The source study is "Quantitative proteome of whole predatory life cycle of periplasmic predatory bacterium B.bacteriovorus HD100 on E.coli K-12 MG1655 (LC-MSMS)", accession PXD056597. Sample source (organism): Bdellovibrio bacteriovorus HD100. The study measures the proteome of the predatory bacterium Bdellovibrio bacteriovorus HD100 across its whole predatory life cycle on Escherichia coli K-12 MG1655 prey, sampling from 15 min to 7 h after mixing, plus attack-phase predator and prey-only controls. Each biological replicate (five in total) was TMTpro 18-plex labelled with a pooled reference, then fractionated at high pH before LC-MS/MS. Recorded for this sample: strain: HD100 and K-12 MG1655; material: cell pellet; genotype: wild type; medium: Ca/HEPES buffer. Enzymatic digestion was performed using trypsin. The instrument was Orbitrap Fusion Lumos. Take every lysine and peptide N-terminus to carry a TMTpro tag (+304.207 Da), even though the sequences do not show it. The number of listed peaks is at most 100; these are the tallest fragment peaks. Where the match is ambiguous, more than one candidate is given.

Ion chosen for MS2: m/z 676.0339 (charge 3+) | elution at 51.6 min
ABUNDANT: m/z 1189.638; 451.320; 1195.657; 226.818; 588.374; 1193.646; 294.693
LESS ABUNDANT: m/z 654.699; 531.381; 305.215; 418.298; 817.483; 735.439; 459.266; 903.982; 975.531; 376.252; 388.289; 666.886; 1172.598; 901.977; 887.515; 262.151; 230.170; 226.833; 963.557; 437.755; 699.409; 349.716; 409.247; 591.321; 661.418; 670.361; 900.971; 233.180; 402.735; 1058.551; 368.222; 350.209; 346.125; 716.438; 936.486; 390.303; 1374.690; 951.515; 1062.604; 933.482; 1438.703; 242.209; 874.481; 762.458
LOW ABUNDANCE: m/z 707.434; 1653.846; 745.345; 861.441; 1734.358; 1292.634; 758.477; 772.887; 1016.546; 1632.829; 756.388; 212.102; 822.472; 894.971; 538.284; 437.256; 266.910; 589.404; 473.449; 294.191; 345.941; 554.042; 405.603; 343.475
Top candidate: LLGM(ox)SEEETQHK
Posterior probability: 90%
Calculated monoisotopic mass: 2025.0698 Da
Precursor error: +5.0 ppm
Share of listed intensity explained: 38%
Protein: Aspartate--tRNA(Asp/Asn) ligase (aspS, Q6MI59)
Location: 547-558
Observed mass: 2025.080 Da
Order not shown by the fragments: G3-M4
Peak identities: y1 = 451.320, y2 = 588.374, y2 2+ = 294.693, parent-CH4SO 3+ = 654.699, b2 = 531.381, intact tag = 305.215, b1 = 418.298, y4 = 817.483, b4 = 735.439, b6-CH4SO = 887.515, y3-NH3 = 699.409, y4 2+ = 409.247, parent-NH3 3+ = 670.361, y6-NH3 = 1058.551, y3-NH3 2+ = 350.209, SEE internal = 346.125, y3 = 716.438, a1 = 390.303, y9-CH4SO = 1374.690, b6 = 951.515, b10 = 1438.703, b9-H2O = 1292.634, b5-CH4SO = 758.477, b5 = 822.472, y6 2+ = 538.284